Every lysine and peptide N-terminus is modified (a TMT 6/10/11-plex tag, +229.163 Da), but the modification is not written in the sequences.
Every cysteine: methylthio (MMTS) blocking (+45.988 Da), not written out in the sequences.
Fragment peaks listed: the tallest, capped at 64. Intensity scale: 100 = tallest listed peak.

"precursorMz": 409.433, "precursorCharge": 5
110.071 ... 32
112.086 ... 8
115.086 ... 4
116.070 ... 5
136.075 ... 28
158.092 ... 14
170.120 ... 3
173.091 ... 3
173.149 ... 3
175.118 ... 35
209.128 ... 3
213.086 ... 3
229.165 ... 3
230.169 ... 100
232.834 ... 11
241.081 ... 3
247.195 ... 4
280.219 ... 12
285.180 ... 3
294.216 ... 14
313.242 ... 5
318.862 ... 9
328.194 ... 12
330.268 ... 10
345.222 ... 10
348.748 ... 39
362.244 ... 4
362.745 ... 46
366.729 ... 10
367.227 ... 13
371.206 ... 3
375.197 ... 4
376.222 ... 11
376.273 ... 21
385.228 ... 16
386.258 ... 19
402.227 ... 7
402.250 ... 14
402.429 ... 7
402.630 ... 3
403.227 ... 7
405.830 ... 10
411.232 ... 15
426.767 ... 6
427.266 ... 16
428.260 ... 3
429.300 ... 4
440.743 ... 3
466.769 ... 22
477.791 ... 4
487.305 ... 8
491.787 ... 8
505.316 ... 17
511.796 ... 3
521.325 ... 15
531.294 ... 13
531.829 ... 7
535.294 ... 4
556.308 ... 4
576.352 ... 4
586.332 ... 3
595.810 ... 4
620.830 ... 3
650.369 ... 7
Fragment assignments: 175.118 = y1, 375.197 = y3, 366.729 = y4 2+, 402.250 = y5 2+, 466.769 = y6 2+, 531.294 = y7 2+, 595.810 = y8 2+, 294.216 = b1 2+, 362.745 = b2 2+, 427.266 = b3 2+, 285.180 = b3 3+, 491.787 = b4 2+, 328.194 = b4 3+, 556.308 = b5 2+, 371.206 = b5 3+, 620.830 = b6 2+, 158.092 = y1-NH3, 405.830 = prec-H2O 5+, 110.071 = immonium H, 112.086 = immonium R-NH3, 230.169 = intact tag
Candidate: KHEEEEAKAER, near certain
Modified residues: only the fixed ones | Elemental formula: C79[13C]12H150N21[15N]3O28 | Calculated monoisotopic mass: 2042.1365 Da | Bond coverage: 9 of 10 | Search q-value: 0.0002 | Measured neutral mass: 2042.129 Da | Stretches of unproven order: A9-E10

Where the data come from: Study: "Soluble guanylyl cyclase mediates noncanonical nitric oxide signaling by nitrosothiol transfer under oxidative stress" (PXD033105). The study covers Mus musculus and Rattus norvegicus. Protease used: trypsin. Acquisition was done on Q Exactive HF.